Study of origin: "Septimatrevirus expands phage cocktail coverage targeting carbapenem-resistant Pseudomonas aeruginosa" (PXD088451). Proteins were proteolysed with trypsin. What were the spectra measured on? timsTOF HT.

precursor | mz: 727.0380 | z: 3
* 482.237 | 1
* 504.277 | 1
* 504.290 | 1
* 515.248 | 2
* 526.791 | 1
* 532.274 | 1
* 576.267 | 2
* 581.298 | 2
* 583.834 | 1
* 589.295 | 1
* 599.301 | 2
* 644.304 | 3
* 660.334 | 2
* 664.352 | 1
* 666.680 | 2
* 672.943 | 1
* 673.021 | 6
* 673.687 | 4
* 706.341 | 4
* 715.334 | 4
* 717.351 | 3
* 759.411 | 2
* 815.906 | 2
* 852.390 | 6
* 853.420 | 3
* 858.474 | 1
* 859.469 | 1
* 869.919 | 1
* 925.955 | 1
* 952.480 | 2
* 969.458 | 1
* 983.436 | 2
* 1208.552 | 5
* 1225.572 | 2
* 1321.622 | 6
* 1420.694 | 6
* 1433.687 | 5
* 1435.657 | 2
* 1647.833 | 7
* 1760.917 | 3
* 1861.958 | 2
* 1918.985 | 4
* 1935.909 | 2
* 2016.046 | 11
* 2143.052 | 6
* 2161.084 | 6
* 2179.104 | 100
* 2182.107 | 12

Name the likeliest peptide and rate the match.
YPGTIQVVIGPAMHAEGEGPR, probability 99%

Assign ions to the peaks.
{"515.248": "y(5)", "644.304": "y(6)", "715.334": "y(7)", "852.390": "y(8)", "983.436": "y(9)", "576.267": "y(11)^2", "1208.552": "y(12)", "1321.622": "y(13)", "1420.694": "y(14)", "1647.833": "y(16)", "1760.917": "y(17)", "1861.958": "y(18)", "1918.985": "y(19)", "2016.046": "y(20)", "532.274": "b(5)", "660.334": "b(6)", "759.411": "b(7)", "858.474": "b(8)", "925.955": "b(18)^2", "815.906": "y(16)-17^2", "2179.104": "precursor"}

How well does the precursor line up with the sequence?
The theoretical m/z is 727.0370, which gives an error of +1.4 ppm.

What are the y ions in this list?
y5, y6, y7, y8, y9, y11, y12, y13, y14, y16, y17, y18, y19 and y20.

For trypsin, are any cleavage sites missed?
None were missed.